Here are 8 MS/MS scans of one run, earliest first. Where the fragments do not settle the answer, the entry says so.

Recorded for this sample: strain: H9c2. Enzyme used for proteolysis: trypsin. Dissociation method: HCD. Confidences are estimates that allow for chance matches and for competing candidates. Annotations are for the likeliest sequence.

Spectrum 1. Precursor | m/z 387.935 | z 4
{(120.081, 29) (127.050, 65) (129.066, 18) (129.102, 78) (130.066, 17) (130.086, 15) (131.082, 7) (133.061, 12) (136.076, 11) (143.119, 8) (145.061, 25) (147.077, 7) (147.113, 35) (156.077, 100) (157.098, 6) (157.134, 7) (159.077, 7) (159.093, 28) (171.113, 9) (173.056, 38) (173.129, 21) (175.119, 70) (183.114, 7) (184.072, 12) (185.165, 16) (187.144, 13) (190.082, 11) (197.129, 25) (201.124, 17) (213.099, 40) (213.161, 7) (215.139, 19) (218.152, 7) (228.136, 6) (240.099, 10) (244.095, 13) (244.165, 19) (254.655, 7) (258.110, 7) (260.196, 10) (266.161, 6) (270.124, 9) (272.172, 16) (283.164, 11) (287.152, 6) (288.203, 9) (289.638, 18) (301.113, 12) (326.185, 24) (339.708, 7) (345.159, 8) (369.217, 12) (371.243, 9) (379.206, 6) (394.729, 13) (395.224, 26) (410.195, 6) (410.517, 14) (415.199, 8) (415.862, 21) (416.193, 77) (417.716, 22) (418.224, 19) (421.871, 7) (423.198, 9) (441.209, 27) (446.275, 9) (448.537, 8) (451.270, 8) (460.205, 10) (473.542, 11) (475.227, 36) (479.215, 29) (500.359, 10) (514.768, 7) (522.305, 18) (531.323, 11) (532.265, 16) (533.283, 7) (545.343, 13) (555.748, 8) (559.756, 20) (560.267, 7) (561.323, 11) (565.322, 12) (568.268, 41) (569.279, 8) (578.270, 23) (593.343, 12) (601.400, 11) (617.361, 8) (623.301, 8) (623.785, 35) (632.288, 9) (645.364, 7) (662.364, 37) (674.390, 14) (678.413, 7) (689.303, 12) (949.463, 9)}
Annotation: y1+ at 156.077, y2+ at 213.099, y3+ at 326.185, y4+ at 441.209, y5+ at 578.270, y5++ at 289.638, y7++ at 417.716, y8+ at 949.463, y8++ at 475.227, y9++ at 568.268, y10++ at 632.288, y10+++ at 421.871, y11+++ at 460.205, y12+++ at 479.215, b2+ at 171.113, y4-H2O+ at 423.198, y5-H2O+ at 560.267, y6-NH3+ at 689.303, y6-NH3++ at 345.159, y9-NH3++ at 559.756, y10-H2O++ at 623.301, y10-NH3++ at 623.785, a2+ at 143.119, internal-GDQ at 301.113, Imm-W at 159.093
Top hit: IGDQWDKQHDLGH
Chance of being right: 99%
Other candidates: -
Bonds covered: 11 of 12

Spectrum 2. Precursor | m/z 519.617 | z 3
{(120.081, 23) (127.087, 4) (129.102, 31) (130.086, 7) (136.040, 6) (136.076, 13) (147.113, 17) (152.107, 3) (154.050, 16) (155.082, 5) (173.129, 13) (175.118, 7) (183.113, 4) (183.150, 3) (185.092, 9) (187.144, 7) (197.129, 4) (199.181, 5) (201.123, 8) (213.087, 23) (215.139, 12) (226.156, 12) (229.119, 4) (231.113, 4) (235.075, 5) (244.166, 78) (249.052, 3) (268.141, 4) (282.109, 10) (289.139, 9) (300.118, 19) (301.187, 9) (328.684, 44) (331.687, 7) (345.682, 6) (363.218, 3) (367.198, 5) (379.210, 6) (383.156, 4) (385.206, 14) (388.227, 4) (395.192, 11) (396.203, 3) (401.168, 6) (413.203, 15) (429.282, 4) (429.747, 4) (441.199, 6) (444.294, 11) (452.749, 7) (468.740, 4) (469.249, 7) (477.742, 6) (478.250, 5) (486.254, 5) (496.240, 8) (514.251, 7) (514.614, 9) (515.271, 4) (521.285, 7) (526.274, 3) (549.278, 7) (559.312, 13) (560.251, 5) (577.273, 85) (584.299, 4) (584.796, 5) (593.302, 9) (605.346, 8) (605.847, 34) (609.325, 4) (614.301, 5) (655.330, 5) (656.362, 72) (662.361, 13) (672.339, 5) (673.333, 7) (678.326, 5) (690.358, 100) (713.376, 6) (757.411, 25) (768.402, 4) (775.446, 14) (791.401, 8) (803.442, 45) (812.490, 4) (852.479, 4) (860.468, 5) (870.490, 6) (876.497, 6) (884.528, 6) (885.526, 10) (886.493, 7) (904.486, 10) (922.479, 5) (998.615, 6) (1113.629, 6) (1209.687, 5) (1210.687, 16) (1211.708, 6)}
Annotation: y1+ at 147.113, y2+ at 244.166, y3+ at 301.187, y4+ at 429.282, y8+ at 884.528, y11+ at 1209.687, y11++ at 605.346, b2+ at 201.123, y1-H2O+ at 129.102, y1-NH3+ at 130.086, y2-H2O+ at 226.156, y13-H2O++ at 713.376, b2-H2O+ at 183.113, b6-CH4SO+ at 609.325, a2+ at 173.129
Top hit: ISM[Oxidation]PEVDLNLKGPK
Chance of being right: 30%
Other candidates: ISM[Oxidation]PN[Deamidated]IDLNLKGPK, 5%; something unlisted, 65%

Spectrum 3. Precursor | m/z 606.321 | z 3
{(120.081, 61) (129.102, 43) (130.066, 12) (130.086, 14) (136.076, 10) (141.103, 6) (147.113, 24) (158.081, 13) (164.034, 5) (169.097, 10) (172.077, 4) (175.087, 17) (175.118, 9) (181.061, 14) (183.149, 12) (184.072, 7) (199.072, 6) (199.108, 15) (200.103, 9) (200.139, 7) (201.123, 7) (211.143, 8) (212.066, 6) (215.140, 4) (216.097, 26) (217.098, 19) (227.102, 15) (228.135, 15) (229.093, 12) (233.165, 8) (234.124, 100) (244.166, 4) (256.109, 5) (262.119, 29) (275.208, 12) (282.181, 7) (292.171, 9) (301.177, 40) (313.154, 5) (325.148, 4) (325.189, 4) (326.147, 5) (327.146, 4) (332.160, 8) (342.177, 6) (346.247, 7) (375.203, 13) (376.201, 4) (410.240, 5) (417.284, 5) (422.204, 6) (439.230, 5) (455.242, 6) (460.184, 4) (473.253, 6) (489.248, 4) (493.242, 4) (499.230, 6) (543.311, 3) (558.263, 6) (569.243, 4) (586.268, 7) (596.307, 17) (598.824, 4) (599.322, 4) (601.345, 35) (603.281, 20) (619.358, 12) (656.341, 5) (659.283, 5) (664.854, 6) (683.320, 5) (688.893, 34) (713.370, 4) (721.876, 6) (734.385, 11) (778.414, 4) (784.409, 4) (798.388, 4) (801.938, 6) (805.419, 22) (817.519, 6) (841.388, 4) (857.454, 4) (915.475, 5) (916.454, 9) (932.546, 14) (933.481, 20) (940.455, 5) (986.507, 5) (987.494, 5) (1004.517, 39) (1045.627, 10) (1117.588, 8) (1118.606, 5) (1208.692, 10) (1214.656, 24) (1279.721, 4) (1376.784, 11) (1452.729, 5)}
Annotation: y1+ at 147.113, y2+ at 275.208, y3+ at 346.247, y4+ at 417.284, y5+ at 619.358, y6+ at 734.385, y7+ at 805.419, y8+ at 933.481, y9+ at 1004.517, y11+ at 1214.656, y12++ at 664.854, y13++ at 721.876, y14++ at 778.414, b2+ at 262.119, b3+ at 375.203, b4+ at 489.248, y1-H2O+ at 129.102, y1-NH3+ at 130.086, y8-H2O+ at 915.475, y8-NH3+ at 916.454, y9-H2O+ at 986.507, y9-NH3+ at 987.494, y11-H2O++ at 598.824, y11-NH3++ at 599.322, y12-NH3++ at 656.341, y13-NH3++ at 713.370, b5-NH3+ at 586.268, b6-NH3+ at 683.320, a2+ at 234.124, internal-PL-CO at 183.149, internal-AQ at 200.103, internal-AK at 200.139, internal-PL at 211.143, internal-IN at 228.135, internal-NN at 229.093, internal-PLA at 282.181, internal-NPL at 325.189, internal-NNP at 326.147, internal-INN at 342.177, internal-PLAQ at 410.240, internal-INNP at 439.230, internal-ADW[Oxidation]A at 460.184, internal-W[Oxidation]AAK at 473.253, internal-PLAQAD at 596.307, Imm-F at 120.081
Top hit: NFINNPLAQADW[Oxidation]AAKK
Chance of being right: 90%
Other candidates: -
Bonds covered: 13 of 15

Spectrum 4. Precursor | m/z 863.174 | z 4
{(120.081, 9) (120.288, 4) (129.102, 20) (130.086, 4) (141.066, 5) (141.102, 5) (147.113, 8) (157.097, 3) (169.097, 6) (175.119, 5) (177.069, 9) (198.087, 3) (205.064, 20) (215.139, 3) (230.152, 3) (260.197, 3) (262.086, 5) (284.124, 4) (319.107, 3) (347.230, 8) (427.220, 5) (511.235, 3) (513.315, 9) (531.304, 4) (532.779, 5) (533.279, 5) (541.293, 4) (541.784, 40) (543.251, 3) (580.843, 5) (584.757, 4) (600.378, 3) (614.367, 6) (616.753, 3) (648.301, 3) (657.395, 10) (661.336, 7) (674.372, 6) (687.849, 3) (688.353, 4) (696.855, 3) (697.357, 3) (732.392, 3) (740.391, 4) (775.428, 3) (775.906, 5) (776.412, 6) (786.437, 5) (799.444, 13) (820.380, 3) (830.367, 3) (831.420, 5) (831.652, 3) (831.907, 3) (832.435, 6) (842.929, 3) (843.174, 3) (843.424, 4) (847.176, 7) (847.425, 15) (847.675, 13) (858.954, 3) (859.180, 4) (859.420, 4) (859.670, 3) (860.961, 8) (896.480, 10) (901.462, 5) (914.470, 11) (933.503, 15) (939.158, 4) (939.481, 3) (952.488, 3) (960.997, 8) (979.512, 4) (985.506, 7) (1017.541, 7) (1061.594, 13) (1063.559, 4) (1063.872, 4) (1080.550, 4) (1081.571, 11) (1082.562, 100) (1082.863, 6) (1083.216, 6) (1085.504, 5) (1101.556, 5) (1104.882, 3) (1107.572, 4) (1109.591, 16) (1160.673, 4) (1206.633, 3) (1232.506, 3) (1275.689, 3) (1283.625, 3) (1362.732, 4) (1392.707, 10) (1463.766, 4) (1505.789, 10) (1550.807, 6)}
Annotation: y1+ at 147.113, y2+ at 260.197, y3+ at 347.230, y6+ at 600.378, y7+ at 657.395, y8+ at 786.437, y9+ at 933.503, y10+ at 1061.594, y10++ at 531.304, b2+ at 205.064, b3+ at 262.086, b4+ at 319.107, y1-H2O+ at 129.102, y1-NH3+ at 130.086, y4-NH3++ at 215.139, b2-CH4SO+ at 141.066, b3-CH4SO+ at 198.087, a2+ at 177.069, Imm-F at 120.081
Top hit: M[Oxidation]GGGSTEIHAQMPSLEAGLSTSDIKFEGPGVSLK selected as M+2
Chance of being right: 65%
Other candidates: M[Oxidation]GGGSTEIHAQ[Deamidated]MPSLEAGLSTSDIKFEGPGVSLK selected as M+1, 20%

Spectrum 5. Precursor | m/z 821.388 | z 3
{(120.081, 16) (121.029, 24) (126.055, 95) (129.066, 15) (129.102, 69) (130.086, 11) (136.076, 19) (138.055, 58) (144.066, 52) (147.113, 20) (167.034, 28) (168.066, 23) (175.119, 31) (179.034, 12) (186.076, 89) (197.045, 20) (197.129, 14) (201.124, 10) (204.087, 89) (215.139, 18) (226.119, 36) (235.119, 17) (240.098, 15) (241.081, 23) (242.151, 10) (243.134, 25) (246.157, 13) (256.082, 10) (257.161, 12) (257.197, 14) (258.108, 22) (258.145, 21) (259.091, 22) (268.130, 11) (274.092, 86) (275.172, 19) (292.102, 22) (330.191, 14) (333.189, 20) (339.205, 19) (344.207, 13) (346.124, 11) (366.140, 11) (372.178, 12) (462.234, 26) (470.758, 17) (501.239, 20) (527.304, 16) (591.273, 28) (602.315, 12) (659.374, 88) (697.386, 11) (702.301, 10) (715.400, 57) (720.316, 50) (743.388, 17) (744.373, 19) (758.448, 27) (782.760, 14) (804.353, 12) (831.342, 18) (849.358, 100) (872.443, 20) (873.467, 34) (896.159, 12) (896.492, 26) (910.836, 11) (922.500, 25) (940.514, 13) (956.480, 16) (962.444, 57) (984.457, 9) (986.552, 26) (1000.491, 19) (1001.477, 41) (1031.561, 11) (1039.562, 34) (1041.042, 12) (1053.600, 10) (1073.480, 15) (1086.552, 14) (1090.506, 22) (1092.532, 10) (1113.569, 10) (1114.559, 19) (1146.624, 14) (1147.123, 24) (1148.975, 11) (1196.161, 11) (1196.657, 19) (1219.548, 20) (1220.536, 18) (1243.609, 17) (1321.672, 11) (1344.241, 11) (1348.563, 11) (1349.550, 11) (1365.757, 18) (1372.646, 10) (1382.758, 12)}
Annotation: y1+ at 175.119, y2+ at 246.157, y3+ at 333.189, y4+ at 462.234, y5+ at 591.273, y6+ at 720.316, y7+ at 849.358, y8+ at 962.444, y9+ at 1090.506, y10+ at 1219.548, b6+ at 744.373, b7+ at 872.443, b8+ at 1001.477, b8++ at 501.239, b9+ at 1114.559, b10+ at 1243.609, b11+ at 1372.646, y6-H2O+ at 702.301, y7-H2O+ at 831.342, y9-NH3+ at 1073.480, b8-NH3+ at 984.457, internal-EES at 346.124, internal-ELE at 372.178
Top hit: KMQQN[Deamidated]IQELEEQLEEEESAR
Chance of being right: 45%
Other candidates: KMQ[Deamidated]QNIQELEEQLEEEESAR, 15%; KMQQ[Deamidated]NIQELEEQLEEEESAR, 15%; KMQQNIQ[Deamidated]ELEEQLEEEESAR, 15%

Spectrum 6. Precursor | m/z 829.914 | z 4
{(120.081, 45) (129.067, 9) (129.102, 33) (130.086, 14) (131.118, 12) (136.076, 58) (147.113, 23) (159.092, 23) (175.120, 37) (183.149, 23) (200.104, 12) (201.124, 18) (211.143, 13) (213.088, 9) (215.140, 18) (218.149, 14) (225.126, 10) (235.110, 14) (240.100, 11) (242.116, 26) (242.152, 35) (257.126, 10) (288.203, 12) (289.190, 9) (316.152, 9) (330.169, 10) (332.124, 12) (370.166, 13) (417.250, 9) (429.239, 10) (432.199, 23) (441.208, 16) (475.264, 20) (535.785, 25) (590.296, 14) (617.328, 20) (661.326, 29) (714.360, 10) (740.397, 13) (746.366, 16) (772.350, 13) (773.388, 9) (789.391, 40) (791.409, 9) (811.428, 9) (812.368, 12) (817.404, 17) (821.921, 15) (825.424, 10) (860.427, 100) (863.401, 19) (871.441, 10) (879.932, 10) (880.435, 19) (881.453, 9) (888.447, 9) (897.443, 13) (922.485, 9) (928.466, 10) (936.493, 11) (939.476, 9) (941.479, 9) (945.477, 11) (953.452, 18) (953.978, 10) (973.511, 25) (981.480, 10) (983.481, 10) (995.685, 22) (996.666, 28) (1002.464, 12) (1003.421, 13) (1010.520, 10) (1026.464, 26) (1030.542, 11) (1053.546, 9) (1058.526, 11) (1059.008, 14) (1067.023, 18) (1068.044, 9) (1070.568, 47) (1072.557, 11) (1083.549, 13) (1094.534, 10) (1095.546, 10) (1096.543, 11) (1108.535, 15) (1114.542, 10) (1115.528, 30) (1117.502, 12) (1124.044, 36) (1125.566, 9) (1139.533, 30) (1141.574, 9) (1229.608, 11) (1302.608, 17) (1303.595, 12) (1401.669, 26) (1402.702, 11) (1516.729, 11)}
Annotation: y1+ at 147.113, y2+ at 218.149, y3+ at 289.190, y4+ at 475.264, y5+ at 590.296, y6+ at 661.326, y7+ at 789.391, y8+ at 860.427, y9+ at 973.511, y10+ at 1070.568, y10++ at 535.785, y1-H2O+ at 129.102, y1-NH3+ at 130.086, y2-NH3+ at 201.124, y7-NH3+ at 772.350, y10-NH3+ at 1053.546, Imm-F at 120.081, Imm-Y at 136.076, Imm-W at 159.092
Top hit: M[Oxidation]AQQAADKYLYVDKNFINNPLAQADWAAK selected as M+3
Chance of being right: 40%
Other candidates: M[Oxidation]AQQAADKYLYVDKN[Deamidated]FINNPLAQADWAAK selected as M+2, 15%; M[Oxidation]AQQAADKYLYVDKNFINN[Deamidated]PLAQADWAAK selected as M+2, 10%; M[Oxidation]AQQAADKYLYVDKNFIN[Deamidated]NPLAQADWAAK selected as M+2, 10%; something unlisted, 25%

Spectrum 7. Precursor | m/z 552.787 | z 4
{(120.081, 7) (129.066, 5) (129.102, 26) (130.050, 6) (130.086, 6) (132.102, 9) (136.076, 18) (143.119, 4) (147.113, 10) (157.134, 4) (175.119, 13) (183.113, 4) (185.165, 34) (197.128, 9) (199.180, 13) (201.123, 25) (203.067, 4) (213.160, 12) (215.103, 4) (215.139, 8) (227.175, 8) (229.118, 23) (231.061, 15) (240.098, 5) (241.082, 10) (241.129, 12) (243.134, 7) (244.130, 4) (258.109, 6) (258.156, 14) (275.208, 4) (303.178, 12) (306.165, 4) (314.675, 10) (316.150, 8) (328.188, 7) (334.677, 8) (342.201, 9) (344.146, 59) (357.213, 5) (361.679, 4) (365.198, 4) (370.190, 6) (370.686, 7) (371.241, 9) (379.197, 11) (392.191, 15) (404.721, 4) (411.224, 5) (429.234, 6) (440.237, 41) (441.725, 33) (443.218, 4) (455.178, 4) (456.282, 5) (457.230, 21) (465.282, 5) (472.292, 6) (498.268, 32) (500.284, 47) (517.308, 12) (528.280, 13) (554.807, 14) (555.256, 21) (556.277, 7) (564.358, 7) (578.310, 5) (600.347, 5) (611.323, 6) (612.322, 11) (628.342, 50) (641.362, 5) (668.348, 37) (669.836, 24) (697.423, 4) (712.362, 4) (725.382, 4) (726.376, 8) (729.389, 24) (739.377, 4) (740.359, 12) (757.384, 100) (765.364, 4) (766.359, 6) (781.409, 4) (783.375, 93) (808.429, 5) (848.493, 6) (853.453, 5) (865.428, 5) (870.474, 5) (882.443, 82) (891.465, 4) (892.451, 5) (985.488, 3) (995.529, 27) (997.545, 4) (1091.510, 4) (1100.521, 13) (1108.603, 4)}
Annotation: y1+ at 175.119, y2+ at 303.178, y3+ at 440.237, y5+ at 668.348, y5++ at 334.677, y6+ at 783.375, y6++ at 392.191, y7+ at 882.443, y7++ at 441.725, y8+ at 995.529, y8++ at 498.268, y9+ at 1108.603, y9++ at 554.807, y10++ at 612.322, y11++ at 669.836, y12++ at 726.376, b2+ at 258.156, b3+ at 371.241, b4+ at 500.284, b5+ at 628.342, b5++ at 314.675, b6+ at 757.384, b6++ at 379.197, b7+ at 870.474, b8+ at 985.488, b9+ at 1100.521, y6-H2O+ at 765.364, b2-NH3+ at 241.129, b6-H2O+ at 739.377, b6-NH3+ at 740.359, b6-H2O++ at 370.190, b6-NH3++ at 370.686, a5+ at 600.347, a6+ at 729.389, internal-LV-CO at 185.165, internal-LL-CO at 199.180, internal-LD-CO at 201.123, internal-DD-CO at 203.067, internal-LV at 213.160, internal-VD at 215.103, internal-LQ[Deamidated]-CO at 215.139, internal-LL at 227.175, internal-LD at 229.118, internal-DD at 231.061, internal-LQ[Deamidated] at 243.134, internal-Q[Deamidated]Q at 258.109, internal-LVD at 328.188, internal-DLL at 342.201, internal-LDD at 344.146, internal-LDDL at 457.230
Top hit: TRLQ[Deamidated]QELDDLLVDLDHQR
Chance of being right: 95%
Other candidates: -
Bonds covered: 15 of 17

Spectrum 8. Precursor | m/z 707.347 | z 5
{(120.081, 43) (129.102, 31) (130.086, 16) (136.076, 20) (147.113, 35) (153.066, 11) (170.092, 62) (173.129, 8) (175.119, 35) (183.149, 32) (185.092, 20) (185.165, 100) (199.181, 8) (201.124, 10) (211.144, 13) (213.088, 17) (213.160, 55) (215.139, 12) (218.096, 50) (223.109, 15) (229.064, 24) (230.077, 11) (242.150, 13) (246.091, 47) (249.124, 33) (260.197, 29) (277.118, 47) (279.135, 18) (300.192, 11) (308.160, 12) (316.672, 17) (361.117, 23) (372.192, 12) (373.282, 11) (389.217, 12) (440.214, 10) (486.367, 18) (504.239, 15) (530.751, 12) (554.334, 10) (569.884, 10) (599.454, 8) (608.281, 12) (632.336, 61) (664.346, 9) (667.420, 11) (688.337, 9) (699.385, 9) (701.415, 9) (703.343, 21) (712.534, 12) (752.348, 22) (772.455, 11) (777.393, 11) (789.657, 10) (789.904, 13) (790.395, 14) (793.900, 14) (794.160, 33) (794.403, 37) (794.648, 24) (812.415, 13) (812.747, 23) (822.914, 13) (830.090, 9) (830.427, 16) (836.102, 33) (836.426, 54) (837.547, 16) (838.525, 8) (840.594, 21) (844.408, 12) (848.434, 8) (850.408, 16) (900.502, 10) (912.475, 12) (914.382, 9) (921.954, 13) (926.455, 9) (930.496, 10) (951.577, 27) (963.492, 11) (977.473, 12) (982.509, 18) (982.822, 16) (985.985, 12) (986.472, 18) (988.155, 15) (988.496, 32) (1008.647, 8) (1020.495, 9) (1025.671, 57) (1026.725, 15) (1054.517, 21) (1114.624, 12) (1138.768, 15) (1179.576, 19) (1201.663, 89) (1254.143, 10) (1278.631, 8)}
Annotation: y1+ at 175.119, y3+ at 389.217, y4+ at 504.239, y5+ at 632.336, y5++ at 316.672, y6+ at 850.408, y7+ at 963.492, y9+ at 1179.576, y10+ at 1278.631, y12++ at 777.393, y15++ at 921.954, y16++ at 985.985, y20+++ at 812.415, y21+++ at 836.102, y25+++ at 988.155, b2+ at 246.091, b3+ at 361.117, b8+ at 914.382, b19++ at 1054.517, b19+++ at 703.343, y3-NH3+ at 372.192, y5-NH3++ at 308.160, y16-NH3++ at 977.473, b2-NH3+ at 229.064, a2+ at 218.096, internal-DPLN at 440.214, Imm-F at 120.081, y20+++ 13C at 812.747, y25+++ 13C at 988.496
Top hit: NMDPLNDNIATLLHQSSDKFVSELW[Dioxidation]KDVDR
Chance of being right: 90%
Other candidates: -
Bonds covered: 18 of 29